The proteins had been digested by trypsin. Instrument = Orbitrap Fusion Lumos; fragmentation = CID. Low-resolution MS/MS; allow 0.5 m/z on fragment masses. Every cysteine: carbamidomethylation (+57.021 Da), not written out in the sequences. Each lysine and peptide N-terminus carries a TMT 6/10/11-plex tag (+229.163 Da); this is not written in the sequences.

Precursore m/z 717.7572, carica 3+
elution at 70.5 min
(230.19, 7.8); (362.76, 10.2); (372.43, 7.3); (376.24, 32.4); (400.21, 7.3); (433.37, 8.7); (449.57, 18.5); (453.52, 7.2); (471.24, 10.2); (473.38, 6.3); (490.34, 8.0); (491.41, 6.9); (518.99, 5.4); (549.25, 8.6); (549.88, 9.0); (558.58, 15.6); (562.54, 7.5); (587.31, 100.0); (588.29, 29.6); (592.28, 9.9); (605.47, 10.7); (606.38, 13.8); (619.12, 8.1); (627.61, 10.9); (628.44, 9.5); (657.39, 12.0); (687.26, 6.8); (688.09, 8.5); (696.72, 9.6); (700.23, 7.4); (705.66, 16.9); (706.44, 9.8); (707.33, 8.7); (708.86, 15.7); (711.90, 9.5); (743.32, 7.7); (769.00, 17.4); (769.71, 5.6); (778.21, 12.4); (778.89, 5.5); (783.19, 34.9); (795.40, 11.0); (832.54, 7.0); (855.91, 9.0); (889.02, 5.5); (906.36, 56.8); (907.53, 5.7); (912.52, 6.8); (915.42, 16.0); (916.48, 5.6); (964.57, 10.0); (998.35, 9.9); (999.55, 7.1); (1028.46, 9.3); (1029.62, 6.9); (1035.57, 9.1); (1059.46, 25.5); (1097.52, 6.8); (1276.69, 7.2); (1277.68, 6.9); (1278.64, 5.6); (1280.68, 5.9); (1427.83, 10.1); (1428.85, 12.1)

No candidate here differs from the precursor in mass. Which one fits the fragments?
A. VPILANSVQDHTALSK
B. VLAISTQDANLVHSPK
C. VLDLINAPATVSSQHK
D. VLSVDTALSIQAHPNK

Select D (VLSVDTALSIQAHPNK).

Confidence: 99%
Explained peaks:
mz,ion
587.31,y3
906.36,y6-17
783.19,b13^2+
376.24,y1
588.29,y3 13C
915.42,b7
558.58,b9^2+
795.40,y5
362.76,y4^2+
1427.83,b12
711.90,precursor-18^3+
1028.46,b8
855.91,y14^2+
549.25,b9-18^2+
619.12,y9^2+
490.34,y2
743.32,b5
562.54,y8^2+
1029.62,b8 13C
1097.52,b9-18
907.53,y6-17 13C
916.48,b7 13C
518.99,y7^2+